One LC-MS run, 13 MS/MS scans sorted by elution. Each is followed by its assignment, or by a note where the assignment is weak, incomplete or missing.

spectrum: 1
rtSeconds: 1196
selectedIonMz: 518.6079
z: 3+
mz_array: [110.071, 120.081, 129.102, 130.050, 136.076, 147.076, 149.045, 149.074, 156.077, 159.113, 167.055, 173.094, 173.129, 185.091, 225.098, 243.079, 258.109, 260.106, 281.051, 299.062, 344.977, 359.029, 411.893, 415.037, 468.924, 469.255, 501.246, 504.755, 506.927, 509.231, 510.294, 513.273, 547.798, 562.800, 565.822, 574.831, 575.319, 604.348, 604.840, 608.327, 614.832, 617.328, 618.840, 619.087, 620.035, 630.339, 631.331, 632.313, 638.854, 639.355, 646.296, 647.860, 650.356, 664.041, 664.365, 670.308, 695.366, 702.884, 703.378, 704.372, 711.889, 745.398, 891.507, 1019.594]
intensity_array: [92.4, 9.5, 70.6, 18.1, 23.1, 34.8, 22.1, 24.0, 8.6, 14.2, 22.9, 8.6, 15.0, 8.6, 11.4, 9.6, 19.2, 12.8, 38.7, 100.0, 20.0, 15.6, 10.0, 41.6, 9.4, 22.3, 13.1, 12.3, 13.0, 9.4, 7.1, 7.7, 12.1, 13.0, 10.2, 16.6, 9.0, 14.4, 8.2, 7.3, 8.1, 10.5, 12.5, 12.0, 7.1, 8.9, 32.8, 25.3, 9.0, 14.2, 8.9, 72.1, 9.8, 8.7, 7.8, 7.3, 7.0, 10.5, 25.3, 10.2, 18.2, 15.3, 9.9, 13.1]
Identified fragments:
147.076 y1
547.798 y9(2+)
604.348 y10(2+)
647.860 y11(2+)
711.889 y12(2+)
260.106 b2
704.372 b12(2+)
130.050 y1-NH3
258.109 y2-H2O
638.854 y11-H2O(2+)
702.884 y12-H2O(2+)
703.378 y12-NH3(2+)
243.079 b2-NH3
695.366 b12-H2O(2+)
136.076 immonium Y
Likeliest peptide: MQSLKSRGYVKEQ
Chance of being right: 90%
Modifications: none

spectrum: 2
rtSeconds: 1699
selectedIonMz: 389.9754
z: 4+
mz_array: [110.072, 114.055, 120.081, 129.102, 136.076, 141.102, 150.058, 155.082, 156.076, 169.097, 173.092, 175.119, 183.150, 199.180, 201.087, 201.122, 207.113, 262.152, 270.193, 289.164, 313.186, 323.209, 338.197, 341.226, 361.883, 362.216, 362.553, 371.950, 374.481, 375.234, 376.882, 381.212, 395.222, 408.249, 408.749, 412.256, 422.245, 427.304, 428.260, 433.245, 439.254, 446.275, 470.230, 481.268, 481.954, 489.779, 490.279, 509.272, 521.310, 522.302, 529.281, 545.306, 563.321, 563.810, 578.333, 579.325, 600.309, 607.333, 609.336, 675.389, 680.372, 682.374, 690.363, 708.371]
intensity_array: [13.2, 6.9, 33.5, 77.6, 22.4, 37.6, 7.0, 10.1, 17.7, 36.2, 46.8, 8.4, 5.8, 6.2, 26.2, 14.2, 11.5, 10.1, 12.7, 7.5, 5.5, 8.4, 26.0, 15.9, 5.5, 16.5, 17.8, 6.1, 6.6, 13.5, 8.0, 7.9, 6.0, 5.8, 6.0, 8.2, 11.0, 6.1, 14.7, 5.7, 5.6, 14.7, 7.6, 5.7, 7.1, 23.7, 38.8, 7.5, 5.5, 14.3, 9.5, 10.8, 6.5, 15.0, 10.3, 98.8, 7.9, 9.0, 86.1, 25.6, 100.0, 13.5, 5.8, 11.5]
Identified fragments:
422.245 y3
521.310 y4
578.333 y5
675.389 y6
338.197 y6(2+)
395.222 y7(2+)
509.272 y9(2+)
439.254 y12(3+)
481.954 y13(3+)
114.055 b1
412.256 b4
490.279 b9(2+)
323.209 b3-H2O
433.245 b8-NH3(2+)
481.268 b9-H2O(2+)
Likeliest peptide: (+42.01)-AKVAKDLNPGVKKM(+15.99)
Chance of being right: 99%
Modifications: acetylation on the N-terminus and oxidation on M14

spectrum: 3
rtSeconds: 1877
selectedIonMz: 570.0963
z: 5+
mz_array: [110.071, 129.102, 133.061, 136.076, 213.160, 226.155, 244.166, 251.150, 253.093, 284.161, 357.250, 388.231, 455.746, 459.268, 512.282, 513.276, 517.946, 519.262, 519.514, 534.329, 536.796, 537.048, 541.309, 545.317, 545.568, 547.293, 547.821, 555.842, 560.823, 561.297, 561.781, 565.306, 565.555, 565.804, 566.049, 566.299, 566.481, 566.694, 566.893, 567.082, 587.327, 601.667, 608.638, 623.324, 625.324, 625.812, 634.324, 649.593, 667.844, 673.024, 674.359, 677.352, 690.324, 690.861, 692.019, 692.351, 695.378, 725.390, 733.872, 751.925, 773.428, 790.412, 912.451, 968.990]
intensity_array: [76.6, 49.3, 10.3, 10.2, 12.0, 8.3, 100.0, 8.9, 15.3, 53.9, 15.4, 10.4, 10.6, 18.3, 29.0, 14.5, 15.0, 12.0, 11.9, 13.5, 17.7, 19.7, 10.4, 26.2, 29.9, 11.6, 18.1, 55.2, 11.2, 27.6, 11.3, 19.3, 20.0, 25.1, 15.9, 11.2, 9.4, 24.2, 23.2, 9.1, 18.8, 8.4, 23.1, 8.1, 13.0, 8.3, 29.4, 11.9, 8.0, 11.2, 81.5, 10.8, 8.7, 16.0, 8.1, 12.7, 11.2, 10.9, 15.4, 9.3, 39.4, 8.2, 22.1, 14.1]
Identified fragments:
388.231 y3
459.268 y4
587.327 y5
674.359 y6
773.428 y7
455.746 y8(2+)
634.324 y11(2+)
690.861 y12(2+)
253.093 b2
733.872 b12(2+)
790.412 b13(2+)
912.451 b15(2+)
608.638 b15(3+)
968.990 b16(2+)
692.019 b17(3+)
625.324 y11-H2O(2+)
625.812 y11-NH3(2+)
667.844 b11-H2O(2+)
566.694 precursor-NH3(5+)
110.071 immonium H
566.893 precursor-NH3(5+) isotope
692.351 b17(3+) isotope
Likeliest peptide: DHLRKEEQKSTNIEDLHVSQAVNR
Chance of being right: 90%
Modifications: none

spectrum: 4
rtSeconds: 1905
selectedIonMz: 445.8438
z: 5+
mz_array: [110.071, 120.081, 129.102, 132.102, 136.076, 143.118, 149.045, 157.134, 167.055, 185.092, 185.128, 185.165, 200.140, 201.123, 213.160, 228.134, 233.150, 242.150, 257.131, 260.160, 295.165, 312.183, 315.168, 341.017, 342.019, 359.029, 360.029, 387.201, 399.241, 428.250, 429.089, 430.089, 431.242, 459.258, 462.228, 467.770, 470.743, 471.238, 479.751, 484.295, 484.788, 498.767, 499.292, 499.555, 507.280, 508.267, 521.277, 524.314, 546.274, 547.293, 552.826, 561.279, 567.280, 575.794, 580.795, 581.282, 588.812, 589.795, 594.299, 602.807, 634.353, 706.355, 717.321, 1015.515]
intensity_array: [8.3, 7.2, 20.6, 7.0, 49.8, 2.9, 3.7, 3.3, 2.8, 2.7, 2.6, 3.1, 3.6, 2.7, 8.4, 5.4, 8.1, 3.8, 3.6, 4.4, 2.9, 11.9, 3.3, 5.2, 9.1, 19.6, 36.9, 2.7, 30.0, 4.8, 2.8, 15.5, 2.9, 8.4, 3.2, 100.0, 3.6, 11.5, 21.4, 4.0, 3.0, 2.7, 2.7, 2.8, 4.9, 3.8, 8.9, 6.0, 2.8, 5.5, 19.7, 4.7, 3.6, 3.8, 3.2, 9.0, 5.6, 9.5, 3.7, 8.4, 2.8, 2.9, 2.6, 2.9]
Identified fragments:
467.770 y8(2+)
312.183 y8(3+)
524.314 y9(2+)
552.826 y10(2+)
634.353 y11(2+)
479.751 b8(2+)
561.279 b9(2+)
589.795 b10(2+)
459.258 y8-NH3(2+)
470.743 b8-H2O(2+)
471.238 b8-NH3(2+)
580.795 b10-H2O(2+)
581.282 b10-NH3(2+)
157.134 int(AL-CO)
185.128 int(AL)
110.071 immonium H
136.076 immonium Y
Likeliest peptide: KLTRDETNYGIPQRALRGH
Chance of being right: 60%
Alternative assignments: something else [40%]

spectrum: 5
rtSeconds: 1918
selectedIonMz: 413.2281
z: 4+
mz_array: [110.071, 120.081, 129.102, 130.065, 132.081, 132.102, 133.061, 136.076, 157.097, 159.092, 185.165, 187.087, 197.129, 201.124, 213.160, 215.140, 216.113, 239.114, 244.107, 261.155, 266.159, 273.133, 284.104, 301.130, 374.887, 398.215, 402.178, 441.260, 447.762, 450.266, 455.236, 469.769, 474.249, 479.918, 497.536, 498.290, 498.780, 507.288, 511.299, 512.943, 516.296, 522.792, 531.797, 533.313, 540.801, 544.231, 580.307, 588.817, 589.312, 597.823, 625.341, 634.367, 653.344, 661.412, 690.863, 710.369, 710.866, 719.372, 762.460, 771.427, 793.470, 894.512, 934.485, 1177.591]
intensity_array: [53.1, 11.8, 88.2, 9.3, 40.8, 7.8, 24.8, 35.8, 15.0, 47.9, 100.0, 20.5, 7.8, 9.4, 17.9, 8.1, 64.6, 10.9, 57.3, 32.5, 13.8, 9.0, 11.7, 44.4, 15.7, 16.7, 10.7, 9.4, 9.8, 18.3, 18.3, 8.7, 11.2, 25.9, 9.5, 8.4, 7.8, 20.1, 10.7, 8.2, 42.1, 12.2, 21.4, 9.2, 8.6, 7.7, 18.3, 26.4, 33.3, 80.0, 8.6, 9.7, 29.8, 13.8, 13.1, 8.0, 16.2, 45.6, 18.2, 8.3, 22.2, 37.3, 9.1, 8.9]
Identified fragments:
133.061 y1
261.155 y2
398.215 y3
511.299 y4
793.470 y7
894.512 y8
447.762 y8(2+)
516.296 y9(2+)
597.823 y10(2+)
690.863 y11(2+)
719.372 y12(2+)
479.918 y12(3+)
512.943 y13(3+)
213.160 b2
507.288 y9-H2O(2+)
588.817 y10-H2O(2+)
589.312 y10-NH3(2+)
710.369 y12-H2O(2+)
710.866 y12-NH3(2+)
185.165 a2
129.102 int(VG-CO)
157.097 int(VG)
216.113 int(GW-CO)
239.114 int(HT)
244.107 int(GW)
266.159 int(HK)
273.133 int(YH-CO)
301.130 int(YH)
402.178 int(YHT)
544.231 int(GWYH)
110.071 immonium H
136.076 immonium Y
159.092 immonium W
Likeliest peptide: IVGWYHTGPKLHKN
Chance of being right: 99%
Modifications: none

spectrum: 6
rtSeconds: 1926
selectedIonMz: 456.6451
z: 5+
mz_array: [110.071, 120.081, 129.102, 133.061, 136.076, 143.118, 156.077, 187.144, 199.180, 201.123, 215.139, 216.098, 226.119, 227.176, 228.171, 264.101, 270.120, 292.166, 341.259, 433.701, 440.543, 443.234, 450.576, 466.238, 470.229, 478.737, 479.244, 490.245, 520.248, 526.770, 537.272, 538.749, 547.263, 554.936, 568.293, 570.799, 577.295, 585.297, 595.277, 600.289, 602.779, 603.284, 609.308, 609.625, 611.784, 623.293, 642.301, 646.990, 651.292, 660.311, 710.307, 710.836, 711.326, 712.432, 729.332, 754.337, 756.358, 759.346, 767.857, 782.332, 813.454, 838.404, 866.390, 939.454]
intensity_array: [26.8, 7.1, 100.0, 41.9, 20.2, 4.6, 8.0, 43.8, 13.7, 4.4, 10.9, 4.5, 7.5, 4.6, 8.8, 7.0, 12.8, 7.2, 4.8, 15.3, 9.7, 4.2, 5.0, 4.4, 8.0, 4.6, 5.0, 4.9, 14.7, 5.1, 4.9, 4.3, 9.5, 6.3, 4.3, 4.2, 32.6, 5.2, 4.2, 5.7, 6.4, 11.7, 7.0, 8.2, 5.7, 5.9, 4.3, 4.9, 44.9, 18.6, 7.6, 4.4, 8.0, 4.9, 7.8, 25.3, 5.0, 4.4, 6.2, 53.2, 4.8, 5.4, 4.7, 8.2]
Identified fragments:
133.061 y1
270.120 y2
600.289 y5
729.332 y6
866.390 y7
433.701 y7(2+)
490.245 y8(2+)
547.263 y9(2+)
611.784 y10(2+)
660.311 y11(2+)
440.543 y11(3+)
710.836 y12(2+)
767.857 y13(2+)
554.936 y14(3+)
646.990 y16(3+)
228.171 b2
341.259 b3
711.326 y6-H2O
538.749 y9-NH3(2+)
602.779 y10-H2O(2+)
759.346 y13-NH3(2+)
110.071 immonium H
136.076 immonium Y
Likeliest peptide: VKIIYKNTPENLHEMAKHN
Chance of being right: 99%
Modifications: none

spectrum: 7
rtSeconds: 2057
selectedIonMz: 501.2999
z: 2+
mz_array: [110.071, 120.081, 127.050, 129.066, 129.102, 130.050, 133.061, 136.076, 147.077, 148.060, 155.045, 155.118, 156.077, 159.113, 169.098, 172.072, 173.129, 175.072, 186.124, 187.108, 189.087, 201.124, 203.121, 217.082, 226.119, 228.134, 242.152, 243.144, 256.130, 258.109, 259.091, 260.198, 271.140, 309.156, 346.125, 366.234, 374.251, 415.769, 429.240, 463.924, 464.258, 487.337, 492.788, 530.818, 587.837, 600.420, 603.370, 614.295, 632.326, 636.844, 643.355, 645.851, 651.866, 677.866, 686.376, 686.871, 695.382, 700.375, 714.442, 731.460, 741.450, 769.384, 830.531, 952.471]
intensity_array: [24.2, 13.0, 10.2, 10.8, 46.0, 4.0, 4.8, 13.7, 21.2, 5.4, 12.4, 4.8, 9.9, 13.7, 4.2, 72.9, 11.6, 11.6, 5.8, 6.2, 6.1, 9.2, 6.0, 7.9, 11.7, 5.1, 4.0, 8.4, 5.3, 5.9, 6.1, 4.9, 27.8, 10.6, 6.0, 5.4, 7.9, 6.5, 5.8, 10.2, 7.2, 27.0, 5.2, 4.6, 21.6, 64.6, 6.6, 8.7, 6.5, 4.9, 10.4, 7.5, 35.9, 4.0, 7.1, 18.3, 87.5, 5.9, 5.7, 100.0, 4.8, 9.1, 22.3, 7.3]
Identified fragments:
374.251 y3
487.337 y4
600.420 y5
731.460 y6
366.234 y6(2+)
830.531 y7
415.769 y7(2+)
172.072 b2
271.140 b3
129.102 y1-H2O
201.124 y2-NH3
155.045 b2-NH3
243.144 a3
492.788 precursor-NH3(2+)
Likeliest peptide: GNVMLLRAK
Chance of being right: 99%
Modifications: none

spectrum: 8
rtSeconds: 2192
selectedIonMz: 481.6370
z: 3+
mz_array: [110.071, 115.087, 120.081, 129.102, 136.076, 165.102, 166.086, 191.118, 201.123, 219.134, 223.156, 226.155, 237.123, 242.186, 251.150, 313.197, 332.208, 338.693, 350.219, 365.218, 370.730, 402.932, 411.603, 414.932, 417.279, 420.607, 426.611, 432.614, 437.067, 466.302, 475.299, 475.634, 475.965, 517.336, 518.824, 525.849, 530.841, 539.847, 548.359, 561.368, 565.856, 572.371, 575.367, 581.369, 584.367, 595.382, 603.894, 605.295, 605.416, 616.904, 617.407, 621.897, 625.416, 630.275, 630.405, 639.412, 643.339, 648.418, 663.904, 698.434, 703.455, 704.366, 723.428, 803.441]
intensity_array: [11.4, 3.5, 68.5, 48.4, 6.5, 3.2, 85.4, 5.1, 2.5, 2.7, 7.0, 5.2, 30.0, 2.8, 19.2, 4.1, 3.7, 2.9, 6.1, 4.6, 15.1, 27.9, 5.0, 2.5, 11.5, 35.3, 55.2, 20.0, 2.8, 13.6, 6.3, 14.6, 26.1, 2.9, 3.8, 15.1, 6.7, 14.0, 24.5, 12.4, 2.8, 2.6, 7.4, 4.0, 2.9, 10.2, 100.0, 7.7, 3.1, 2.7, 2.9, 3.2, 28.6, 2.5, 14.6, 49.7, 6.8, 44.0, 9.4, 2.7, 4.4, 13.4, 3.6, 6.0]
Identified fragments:
166.086 y1
237.123 y2
365.218 y3
703.455 y6
565.856 y10(2+)
313.197 b3
370.730 b7(2+)
539.847 b10(2+)
603.894 b11(2+)
639.412 b12(2+)
663.904 y12-NH3(2+)
723.428 b7-NH3
530.841 b10-H2O(2+)
595.382 b11-NH3(2+)
630.405 b12-H2O(2+)
129.102 a2
475.634 precursor-H2O(3+)
475.965 precursor-NH3(3+)
201.123 int(LS)
226.155 int(PK)
242.186 int(KL)
120.081 immonium F
Likeliest peptide: VGRLSARPKLKAF
Chance of being right: 90%
Modifications: none

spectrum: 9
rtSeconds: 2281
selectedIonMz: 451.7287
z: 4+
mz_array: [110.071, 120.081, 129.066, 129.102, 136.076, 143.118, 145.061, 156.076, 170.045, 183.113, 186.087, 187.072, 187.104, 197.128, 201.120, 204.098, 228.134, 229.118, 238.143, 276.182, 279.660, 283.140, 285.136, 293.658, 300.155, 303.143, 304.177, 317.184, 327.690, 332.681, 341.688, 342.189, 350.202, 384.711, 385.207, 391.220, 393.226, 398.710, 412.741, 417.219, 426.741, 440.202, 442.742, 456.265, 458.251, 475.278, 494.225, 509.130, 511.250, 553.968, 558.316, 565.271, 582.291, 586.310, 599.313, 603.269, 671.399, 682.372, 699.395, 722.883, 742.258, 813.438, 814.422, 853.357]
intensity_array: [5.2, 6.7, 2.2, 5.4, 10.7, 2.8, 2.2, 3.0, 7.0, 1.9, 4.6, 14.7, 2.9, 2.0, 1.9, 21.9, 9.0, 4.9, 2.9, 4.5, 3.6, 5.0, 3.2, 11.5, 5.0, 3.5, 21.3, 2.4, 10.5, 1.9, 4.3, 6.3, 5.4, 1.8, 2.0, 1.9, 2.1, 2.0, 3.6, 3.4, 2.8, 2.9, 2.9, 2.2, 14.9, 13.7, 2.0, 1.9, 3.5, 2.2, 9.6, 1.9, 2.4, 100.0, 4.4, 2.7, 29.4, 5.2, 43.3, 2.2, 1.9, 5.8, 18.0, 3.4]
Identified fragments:
156.076 y1
303.143 y2
440.202 y3
603.269 y4
853.357 y6
342.189 b3
682.372 b6
341.688 b6(2+)
391.220 b7(2+)
426.741 b8(2+)
285.136 y2-H2O
332.681 b6-H2O(2+)
110.071 immonium H
120.081 immonium F
136.076 immonium Y
Likeliest peptide: ARNPKDVAVSYYHFH
Chance of being right: 90%
Modifications: none
Probable second peptide in the scan: RFPGQLNA (2+, m/z 451.75): y2 204.098, b2 304.177, y3 317.184, b4 458.251, b5 586.310, y6 599.313, b6 699.395, b7 813.438

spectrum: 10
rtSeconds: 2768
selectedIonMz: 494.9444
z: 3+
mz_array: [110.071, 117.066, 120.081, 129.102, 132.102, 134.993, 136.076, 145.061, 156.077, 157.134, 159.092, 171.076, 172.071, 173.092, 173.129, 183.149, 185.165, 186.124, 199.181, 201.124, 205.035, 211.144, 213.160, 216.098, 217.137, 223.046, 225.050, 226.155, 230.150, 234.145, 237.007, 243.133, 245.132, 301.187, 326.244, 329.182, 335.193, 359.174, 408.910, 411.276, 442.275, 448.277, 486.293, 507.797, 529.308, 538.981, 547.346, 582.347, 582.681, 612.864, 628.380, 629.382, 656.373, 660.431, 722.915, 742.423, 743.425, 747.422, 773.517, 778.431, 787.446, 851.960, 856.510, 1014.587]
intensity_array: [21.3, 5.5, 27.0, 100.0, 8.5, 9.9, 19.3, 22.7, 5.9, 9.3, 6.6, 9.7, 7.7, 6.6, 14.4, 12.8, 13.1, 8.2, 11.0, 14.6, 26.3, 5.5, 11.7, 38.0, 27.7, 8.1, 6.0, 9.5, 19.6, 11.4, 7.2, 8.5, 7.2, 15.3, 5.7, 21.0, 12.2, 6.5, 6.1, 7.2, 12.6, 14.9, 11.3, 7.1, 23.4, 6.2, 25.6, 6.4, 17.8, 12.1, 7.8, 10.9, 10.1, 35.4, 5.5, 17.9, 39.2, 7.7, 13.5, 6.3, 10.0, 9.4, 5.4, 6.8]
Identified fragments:
132.102 y1
486.293 y4
1014.587 y9
507.797 y9(2+)
612.864 y11(2+)
408.910 y11(3+)
656.373 y12(2+)
172.071 b2
243.133 y2-H2O
Likeliest peptide: NGSPLSIKEAPKEL
Chance of being right: 90%
Modifications: none

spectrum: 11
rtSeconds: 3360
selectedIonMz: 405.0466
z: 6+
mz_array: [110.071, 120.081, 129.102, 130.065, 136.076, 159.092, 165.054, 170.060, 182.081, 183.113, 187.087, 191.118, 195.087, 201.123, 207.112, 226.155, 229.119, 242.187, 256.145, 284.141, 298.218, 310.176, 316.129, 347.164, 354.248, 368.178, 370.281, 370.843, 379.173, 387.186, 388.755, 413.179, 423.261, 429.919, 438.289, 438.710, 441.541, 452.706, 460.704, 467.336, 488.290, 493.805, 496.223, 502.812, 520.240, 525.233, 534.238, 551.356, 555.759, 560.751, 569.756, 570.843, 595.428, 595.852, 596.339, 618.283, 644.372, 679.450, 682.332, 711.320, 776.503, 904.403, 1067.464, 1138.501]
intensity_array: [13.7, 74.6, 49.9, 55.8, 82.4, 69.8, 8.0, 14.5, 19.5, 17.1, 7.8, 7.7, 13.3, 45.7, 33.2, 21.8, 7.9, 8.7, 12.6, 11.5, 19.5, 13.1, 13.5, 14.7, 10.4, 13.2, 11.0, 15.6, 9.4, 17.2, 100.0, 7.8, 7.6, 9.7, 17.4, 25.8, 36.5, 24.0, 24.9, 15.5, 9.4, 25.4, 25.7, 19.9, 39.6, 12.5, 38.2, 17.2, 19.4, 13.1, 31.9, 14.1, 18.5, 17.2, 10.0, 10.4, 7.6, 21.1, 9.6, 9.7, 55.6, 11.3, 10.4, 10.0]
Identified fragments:
182.081 y1
310.176 y2
423.261 y3
551.356 y4
679.450 y5
776.503 y6
388.755 y6(2+)
438.289 y7(2+)
502.812 y8(2+)
595.852 y9(2+)
644.372 y10(2+)
429.919 y10(3+)
904.403 b8
452.706 b8(2+)
496.223 b9(2+)
1138.501 b10
569.756 b10(2+)
618.283 b11(2+)
711.320 b12(2+)
493.805 y8-H2O(2+)
560.751 b10-H2O(2+)
207.112 a2
195.087 int(GH)
201.123 int(EV-CO)
226.155 int(PK)
229.119 int(EV)
242.187 int(KL)
256.145 int(PW-CO)
284.141 int(PW)
316.129 int(WE)
354.248 int(PKK)
370.281 int(KKL)
413.179 int(PWE)
467.336 int(PKKL)
595.428 int(PKKLK)
110.071 immonium H
120.081 immonium F
136.076 immonium Y
159.092 immonium W
Likeliest peptide: AYGHFGRDSFPWEVPKKLKY
Chance of being right: 99%
Modifications: none

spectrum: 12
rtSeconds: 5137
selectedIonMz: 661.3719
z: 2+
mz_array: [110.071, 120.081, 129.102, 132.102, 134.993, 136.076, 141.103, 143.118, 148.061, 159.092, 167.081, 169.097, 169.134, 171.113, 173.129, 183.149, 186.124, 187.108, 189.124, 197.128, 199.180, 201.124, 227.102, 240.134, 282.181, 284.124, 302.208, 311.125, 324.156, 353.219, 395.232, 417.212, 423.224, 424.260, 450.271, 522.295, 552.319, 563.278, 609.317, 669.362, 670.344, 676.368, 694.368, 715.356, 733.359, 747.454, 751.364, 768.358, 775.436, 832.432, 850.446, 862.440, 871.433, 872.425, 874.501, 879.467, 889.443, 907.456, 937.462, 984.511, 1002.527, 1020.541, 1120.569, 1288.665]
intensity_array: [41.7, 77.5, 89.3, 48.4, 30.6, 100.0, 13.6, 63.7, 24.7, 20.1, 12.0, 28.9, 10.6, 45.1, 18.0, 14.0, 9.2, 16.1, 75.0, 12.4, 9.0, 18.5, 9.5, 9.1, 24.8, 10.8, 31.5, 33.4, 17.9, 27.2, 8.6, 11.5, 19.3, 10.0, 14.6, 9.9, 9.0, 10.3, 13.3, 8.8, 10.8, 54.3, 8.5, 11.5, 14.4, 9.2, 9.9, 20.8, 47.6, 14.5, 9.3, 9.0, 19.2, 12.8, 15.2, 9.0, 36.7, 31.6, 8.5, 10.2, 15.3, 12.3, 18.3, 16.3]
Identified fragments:
132.102 y1
189.124 y2
302.208 y3
563.278 b5
751.364 b7
907.456 b9
1020.541 b10
171.113 y2-H2O
417.212 b4-H2O
733.359 b7-H2O
889.443 b9-H2O
1002.527 b10-H2O
136.076 immonium Y
Likeliest peptide: YGLTQSTVGIIGL
Chance of being right: 99%
Modifications: none
Probable second peptide in the scan: PALAPPEVVMDPALAAQYE (3+, m/z 661.34): y1 148.061, b2 169.097, b3 282.181, y2 311.125, b4 353.219, b5 450.271, b7 676.368, b8 775.436, b9 874.501, b11 1120.569, b13 1288.665

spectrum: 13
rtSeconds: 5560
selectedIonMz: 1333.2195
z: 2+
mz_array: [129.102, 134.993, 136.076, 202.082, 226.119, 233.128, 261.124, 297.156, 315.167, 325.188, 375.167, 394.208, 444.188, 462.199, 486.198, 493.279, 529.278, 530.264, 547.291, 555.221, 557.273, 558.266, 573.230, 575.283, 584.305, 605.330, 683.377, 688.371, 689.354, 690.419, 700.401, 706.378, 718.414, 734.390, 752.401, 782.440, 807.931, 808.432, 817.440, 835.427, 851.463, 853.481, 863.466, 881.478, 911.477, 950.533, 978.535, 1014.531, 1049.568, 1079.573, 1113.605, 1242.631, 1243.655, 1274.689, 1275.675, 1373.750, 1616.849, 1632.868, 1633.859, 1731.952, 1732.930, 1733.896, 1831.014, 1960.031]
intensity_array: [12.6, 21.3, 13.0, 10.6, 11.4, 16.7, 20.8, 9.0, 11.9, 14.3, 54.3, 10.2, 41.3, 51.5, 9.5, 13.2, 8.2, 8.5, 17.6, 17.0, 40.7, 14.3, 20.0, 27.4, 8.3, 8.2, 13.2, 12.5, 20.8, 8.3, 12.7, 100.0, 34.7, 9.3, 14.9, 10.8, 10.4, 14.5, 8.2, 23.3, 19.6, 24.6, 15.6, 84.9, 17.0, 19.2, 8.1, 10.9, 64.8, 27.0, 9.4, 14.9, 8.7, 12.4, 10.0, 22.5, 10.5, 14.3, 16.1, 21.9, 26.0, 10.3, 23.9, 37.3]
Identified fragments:
706.378 y6
835.427 y7
1616.849 y15
605.330 b5
718.414 b6
881.478 b7
978.535 b8
1049.568 b9
1274.689 b11
1373.750 b12
1632.868 b15
1731.952 b16
1831.014 b17
1960.031 b18
688.371 y6-H2O
689.354 y6-NH3
700.401 b6-H2O
863.466 b7-H2O
807.931 b15-H2O(2+)
808.432 b15-NH3(2+)
690.419 a6
853.481 a7
950.533 a8
202.082 int(NS)
226.119 int(PQ)
233.128 int(YP-CO)
261.124 int(YP)
297.156 int(APQ)
315.167 int(QVS)
325.188 int(PQV)
375.167 int(PYN)
394.208 int(PAPQ)
462.199 int(PYNS)
493.279 int(PAPQV)
575.283 int(PYNSI)
584.305 int(PQVSTA)
136.076 immonium Y
1633.859 b15 isotope
Likeliest peptide: KLEFSIYPAPQVSTAVVEPYNSIL
Chance of being right: 90%
Modifications: none

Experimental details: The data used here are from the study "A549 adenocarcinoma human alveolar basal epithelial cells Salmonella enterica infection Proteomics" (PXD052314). Organisms in this study: Escherichia coli and Homo sapiens. Conditions of this sample: strain: A549; material: cells. The experiment did not involve protease digestion of the sample. The instrument in this experiment was Orbitrap Exploris 480; ions were fragmented by HCD.